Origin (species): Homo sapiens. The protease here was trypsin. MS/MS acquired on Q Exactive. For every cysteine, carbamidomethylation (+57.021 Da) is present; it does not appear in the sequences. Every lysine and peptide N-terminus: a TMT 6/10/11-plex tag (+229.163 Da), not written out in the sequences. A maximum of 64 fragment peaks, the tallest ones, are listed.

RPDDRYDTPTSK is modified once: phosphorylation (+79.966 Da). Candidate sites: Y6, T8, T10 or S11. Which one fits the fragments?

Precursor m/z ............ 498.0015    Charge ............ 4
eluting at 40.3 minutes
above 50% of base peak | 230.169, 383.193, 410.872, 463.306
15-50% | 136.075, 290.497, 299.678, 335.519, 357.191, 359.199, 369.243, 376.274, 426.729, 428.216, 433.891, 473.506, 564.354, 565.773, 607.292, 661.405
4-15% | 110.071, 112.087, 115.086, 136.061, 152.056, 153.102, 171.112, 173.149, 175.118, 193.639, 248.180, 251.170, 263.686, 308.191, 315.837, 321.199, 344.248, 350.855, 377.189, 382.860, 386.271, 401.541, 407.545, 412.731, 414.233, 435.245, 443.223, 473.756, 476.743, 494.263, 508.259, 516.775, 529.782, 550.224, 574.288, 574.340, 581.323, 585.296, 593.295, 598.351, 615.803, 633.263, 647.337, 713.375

The answer is T8, corresponding to RPDDRYDT[+79.9663]PTSK. Putting the modification on T8 matches b7+++ at 383.193, b6++ at 516.775 and b7++ at 574.288; putting it on Y6 does not. It is T8, and not T10, that fits y3 at 564.354 and y4 at 661.405. T8, not S11, is consistent with y2 at 463.306, y3 at 564.354 and y4 at 661.405.

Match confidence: 0.99
Explained peaks: 383.193 b7+++, 463.306 y2, 230.169 cleaved tag, 661.405 y4, 299.678 b3++, 564.354 y3, 376.274 y1, 136.075 Y immonium, 565.773 b7-NH3++, 473.506 precursor-H3PO4++++, 290.497 b5+++, 357.191 b4++, 426.729 b5-NH3++, 193.639 b1++, 508.259 b6-NH3++, 473.756 precursor-H3PO4++++ isotope, 581.323 b3-NH3, 615.803 b8-H3PO4++, 386.271 b1, 598.351 b3, 574.288 b7++, 112.087 R-NH3 immonium, 713.375 b4, 550.224 DDRY internal, 516.775 b6++, 647.337 y9-H3PO4++, 435.245 b5++